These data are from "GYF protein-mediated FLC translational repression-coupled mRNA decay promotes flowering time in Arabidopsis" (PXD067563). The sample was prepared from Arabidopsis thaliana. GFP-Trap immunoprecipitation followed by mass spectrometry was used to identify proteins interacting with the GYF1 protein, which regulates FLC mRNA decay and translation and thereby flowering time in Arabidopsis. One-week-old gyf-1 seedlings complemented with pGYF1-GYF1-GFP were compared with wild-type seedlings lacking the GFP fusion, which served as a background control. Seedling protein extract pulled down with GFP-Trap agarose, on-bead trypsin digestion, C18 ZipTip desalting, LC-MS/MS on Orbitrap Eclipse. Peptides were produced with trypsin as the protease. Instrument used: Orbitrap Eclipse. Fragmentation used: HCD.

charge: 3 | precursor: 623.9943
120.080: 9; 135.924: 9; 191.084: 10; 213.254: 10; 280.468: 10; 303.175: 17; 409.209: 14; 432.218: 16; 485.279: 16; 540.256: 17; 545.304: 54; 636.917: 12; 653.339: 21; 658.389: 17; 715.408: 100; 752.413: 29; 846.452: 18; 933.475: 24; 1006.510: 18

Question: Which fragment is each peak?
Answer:
303.175 y2
432.218 y3
540.256 b5
545.304 y4
653.339 b6
658.389 y5
715.408 y6
752.413 b7
846.452 y7
933.475 y8
1006.510 b10-18

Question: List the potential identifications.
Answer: MGHITLVGQSMGILEQR (99%)

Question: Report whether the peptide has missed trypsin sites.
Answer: None present.